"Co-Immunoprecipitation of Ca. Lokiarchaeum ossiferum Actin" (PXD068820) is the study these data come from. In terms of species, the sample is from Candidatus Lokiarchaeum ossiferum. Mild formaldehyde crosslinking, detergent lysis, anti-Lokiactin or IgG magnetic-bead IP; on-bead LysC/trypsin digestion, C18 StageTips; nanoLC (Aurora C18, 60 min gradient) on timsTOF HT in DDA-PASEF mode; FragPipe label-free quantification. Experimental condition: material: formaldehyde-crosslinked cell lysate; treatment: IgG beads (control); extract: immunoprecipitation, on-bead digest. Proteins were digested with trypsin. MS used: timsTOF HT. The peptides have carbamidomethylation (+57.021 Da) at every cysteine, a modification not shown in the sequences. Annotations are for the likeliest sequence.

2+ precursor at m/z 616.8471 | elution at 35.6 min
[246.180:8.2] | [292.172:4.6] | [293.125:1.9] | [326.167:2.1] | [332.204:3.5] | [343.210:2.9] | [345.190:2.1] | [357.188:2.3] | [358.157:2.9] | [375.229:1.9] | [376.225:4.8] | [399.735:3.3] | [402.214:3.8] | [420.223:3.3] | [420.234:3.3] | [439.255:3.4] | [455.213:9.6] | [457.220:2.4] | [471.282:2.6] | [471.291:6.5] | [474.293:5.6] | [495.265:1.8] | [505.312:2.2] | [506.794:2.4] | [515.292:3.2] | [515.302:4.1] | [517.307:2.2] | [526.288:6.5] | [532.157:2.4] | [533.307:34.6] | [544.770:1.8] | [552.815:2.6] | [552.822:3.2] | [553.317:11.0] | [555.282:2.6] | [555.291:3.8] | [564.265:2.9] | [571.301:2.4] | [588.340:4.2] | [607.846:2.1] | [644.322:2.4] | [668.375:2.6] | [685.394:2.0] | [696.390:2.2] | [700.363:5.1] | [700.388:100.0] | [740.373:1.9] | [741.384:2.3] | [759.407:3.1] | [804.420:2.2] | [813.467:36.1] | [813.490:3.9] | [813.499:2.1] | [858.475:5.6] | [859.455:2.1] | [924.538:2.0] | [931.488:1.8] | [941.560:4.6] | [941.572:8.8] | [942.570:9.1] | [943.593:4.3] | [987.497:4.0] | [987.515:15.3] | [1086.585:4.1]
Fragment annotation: y2 (246.180), y3 (375.229), y4 (474.293), y6 (700.388), y7 (813.467), y8 (941.572), y8²⁺ (471.291), y9²⁺ (552.822), y10²⁺ (588.340), b4 (420.223), b5 (533.307), b7 (759.407), b8 (858.475), b9 (987.515), b10 (1086.585), y8-NH3 (924.538), b4-H2O (402.214), b5-H2O (515.302), b7-H2O (741.384), a5 (505.312), precursor-H2O²⁺ (607.846), internal-LPEV (439.255), internal-PEVE (455.213), y8 13C (942.570)
Rank 1: GAYKLPEVEVK
Match probability: 99%
Competing matches: none found
Elemental formula: C57H93N13O17; Mass error: -1.3 ppm; Intensity explained: 69%; Backbone bonds with an ion: 9 of 10; Protein: Glutamyl-tRNA(Gln) amidotransferase subunit D (gatD, A0ABY6HUC2); Protein's organism: Candidatus Lokiarchaeum; Observed mass: 1231.680 Da; Residues the ladder does not order: P6-E7